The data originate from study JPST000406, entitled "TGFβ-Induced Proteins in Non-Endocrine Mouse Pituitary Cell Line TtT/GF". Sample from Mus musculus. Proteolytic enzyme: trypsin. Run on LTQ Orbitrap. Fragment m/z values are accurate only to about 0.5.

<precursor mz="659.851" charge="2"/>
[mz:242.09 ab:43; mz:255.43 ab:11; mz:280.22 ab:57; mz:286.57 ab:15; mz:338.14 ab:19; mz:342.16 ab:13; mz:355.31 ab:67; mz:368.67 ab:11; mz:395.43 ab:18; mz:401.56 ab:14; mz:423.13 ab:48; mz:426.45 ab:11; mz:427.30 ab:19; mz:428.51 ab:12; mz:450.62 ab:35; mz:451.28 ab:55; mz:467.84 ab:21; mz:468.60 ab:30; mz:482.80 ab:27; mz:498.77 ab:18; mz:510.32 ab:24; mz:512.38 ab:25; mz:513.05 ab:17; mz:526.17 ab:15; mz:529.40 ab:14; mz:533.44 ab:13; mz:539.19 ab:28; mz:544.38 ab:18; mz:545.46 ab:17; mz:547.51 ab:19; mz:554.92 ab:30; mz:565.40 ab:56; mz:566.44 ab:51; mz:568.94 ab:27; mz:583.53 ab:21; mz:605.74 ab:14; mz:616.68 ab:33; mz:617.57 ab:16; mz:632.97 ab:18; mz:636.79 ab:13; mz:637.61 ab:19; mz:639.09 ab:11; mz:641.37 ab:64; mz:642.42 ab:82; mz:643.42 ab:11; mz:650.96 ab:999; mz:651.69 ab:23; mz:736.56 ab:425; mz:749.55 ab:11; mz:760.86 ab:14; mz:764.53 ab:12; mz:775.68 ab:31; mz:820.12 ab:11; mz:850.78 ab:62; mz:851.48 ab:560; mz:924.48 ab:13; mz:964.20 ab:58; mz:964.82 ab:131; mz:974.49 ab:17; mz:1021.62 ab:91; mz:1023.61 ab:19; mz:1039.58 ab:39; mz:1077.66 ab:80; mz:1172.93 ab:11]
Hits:
* QLLIDPEDDVR(+6) 0.99
PTMs: a heavy SILAC label on R11; Formula: C50[13C]6H93N15O21; Calculated mass: 1317.6872 Da; Share of listed intensity explained: 71%; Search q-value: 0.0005; Measured neutral mass: 1317.687 Da; Order not fixed by the main ion series: Q1-L2, P6-E7, V10-R11
Assignments: y2 = 280.22, y4 = 510.32, y6 = 736.56, y7 = 851.48, y8 = 964.82, y8++ = 482.80, y9 = 1077.66, b2 = 242.09, b3 = 355.31, b4 = 468.60, b5 = 583.53, b9 = 1039.58, b4-NH3 = 451.28, b5-H2O = 565.40, b9-H2O = 1021.62, prec-H2O++ = 650.96